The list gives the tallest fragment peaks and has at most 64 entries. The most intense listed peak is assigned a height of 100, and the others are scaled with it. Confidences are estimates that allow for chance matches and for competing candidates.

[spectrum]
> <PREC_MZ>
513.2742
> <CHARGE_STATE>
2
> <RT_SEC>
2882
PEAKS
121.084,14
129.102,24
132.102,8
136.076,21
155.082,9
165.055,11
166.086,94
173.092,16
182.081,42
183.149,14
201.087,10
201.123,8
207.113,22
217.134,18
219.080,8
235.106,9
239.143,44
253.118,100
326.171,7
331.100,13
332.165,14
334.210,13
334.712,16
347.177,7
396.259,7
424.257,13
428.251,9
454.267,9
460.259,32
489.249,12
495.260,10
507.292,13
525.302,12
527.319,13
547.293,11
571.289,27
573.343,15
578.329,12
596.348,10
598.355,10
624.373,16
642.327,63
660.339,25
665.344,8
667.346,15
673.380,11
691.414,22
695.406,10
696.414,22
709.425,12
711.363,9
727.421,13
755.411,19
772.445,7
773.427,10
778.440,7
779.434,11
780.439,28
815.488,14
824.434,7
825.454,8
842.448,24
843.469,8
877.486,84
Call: EALKM(+15.99)ALSF (99%)
Modified residues: oxidation on M5 | Elemental formula: C46H76N10O14S | Calculated mass: 1024.5263 Da | Precursor error: +7.3 ppm | Stretches of unproven order: E1-A2, L3-A6
Explained peaks: 166.09 is y1 | 173.09 is a2 | 201.09 is b2 | 235.11 is y2-H2O | 253.12 is y2 | 332.17 is M(+15.99)AL internal | 347.18 is KM(+15.99)A internal | 424.26 is b4-H2O | 460.26 is ALKM(+15.99) internal | 525.30 is b5-CH4SO | 571.29 is b5-H2O | 642.33 is b6-H2O | 660.34 is b6 | 709.43 is b7-CH4SO | 755.41 is b7-H2O | 773.43 is b7 | 825.45 is y7 | 842.45 is b8-H2O

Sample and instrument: Sample organism: Homo sapiens. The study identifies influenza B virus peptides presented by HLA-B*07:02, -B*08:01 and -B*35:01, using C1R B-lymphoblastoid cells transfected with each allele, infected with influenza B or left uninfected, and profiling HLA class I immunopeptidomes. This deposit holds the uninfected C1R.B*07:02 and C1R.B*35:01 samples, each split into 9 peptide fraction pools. Experimental condition: strain: C1R.B*35:01; material: B-lymphoblastoid cells; genotype: transfected with HLA-B*35:01; treatment: uninfected; extract: HLA class I peptides immunopurified with W6/32 antibody; fraction: pool 9. Digestion: none; peptides measured without protease treatment. Spectra were acquired on Q Exactive.